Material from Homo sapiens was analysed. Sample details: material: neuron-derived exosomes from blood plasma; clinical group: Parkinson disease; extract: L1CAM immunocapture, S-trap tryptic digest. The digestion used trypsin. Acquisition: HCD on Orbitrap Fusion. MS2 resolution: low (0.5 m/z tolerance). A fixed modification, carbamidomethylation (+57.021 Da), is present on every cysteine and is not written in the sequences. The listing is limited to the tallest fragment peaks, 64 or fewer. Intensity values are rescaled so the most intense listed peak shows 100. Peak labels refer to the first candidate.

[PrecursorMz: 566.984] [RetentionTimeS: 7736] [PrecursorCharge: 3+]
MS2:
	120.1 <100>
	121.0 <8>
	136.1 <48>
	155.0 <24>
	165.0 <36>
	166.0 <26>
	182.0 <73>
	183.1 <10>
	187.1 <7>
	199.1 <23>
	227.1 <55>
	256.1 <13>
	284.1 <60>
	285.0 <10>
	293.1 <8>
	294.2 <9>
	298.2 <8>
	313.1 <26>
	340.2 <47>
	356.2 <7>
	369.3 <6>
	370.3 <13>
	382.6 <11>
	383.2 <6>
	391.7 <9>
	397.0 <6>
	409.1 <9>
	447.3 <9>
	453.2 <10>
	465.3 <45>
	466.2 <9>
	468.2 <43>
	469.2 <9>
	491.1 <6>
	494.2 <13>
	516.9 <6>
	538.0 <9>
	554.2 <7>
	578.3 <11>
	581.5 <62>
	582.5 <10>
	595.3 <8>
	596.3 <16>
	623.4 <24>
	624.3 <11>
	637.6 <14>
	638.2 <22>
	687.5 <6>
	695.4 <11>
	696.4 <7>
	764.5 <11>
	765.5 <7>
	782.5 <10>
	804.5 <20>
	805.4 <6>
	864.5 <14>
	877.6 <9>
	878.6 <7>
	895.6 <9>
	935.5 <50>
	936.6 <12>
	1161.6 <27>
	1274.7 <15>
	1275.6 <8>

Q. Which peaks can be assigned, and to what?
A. y1 +Y (182.0); y4 +PGE (465.3); y5 +L (578.3); y7 +PE (804.5); b2 +LL (227.1); b3 +L (340.2); b4 +Q (468.2); b5 +Q (596.3); b6 +V (695.4); b7 +S (782.5); b7++ (391.7); b8 +L (895.6); y2-H2O (293.1); b7-H2O (764.5); b8-H2O (877.6); a2 (199.1); imm(Y) (136.1); y4 M+1 (466.2); b4 M+1 (469.2); b7-H2O M+1 (765.5); y7 M+1 (805.4); b8-H2O M+1 (878.6)

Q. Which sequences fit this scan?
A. LLLQQVSLPELPGEY
Match confidence: almost certain
Close rivals: none

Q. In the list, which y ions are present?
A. y1, y4, y5 and y7.

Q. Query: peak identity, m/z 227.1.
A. m/z 227.1 represents b2, namely the first 2 residues (LL), charge 1+.

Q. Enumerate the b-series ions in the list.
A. b2, b3, b4, b5, b6, b7 and b8.

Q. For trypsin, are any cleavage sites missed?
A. None.